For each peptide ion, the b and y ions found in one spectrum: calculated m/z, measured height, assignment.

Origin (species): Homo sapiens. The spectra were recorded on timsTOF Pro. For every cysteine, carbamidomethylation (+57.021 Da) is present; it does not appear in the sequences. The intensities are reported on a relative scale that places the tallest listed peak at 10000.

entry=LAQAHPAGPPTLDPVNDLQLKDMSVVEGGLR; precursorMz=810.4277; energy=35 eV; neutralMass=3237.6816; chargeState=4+
Peak m/z	norm. int.	Annotation
365.2163	5962	y7++
402.2459	5000	y4
422.2272	10000	b9++
470.7536	5000	b10++
521.2775	5781	b11++
521.2831	3071	b5
531.2885	4880	y5
577.8195	3433	b12++
618.3358	5664	b6
630.3569	6387	y6
635.3329	6929	b13++
689.3729	2529	b7
729.4254	4338	y7
746.3944	4700	b8
816.4574	4880	y8
830.4404	5059	y15++
843.4471	5601	b9
887.4618	4758	y16++
936.9960	7046	y17++
985.5224	4158	y18++
1041.5476	2891	b11
1043.0359	8315	y19++
1062.5248	3252	y10
1099.5779	5303	y20++
1150.1018	3193	y21++
1154.6317	1566	b12
1190.6198	1265	y11
1198.6282	7651	y22++
1269.6586	1085	b13

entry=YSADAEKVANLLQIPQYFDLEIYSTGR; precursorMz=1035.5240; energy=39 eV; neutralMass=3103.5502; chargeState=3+
Peak m/z	norm. int.	Annotation
333.1881	4238	y3
420.2201	4294	y4
525.2485	5762	b10++
527.2642	5107	y9++
581.7906	4619	b11++
583.2834	4238	y5
638.3326	6304	b12++
696.3675	4185	y6
702.3619	10000	b13++
758.9039	8589	b14++
794.8857	6196	y13++
825.4101	6411	y7
871.4596	4021	b16++
938.4942	3098	y8
952.9913	3423	b17++
1053.5211	2500	y9
1162.5739	2119	b11
1200.5895	1848	y10
1588.7642	2988	y13

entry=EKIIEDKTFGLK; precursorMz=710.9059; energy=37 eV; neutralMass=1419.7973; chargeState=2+
Peak m/z	norm. int.	Annotation
371.2289	10000	b3
464.2867	7075	y4
484.3130	7642	b4
565.3344	4065	y5
693.4294	3660	y6
808.4564	3416	y7
937.4989	4797	y8
1050.5830	4634	y9
1163.6670	2847	y10
1274.6991	4146	b11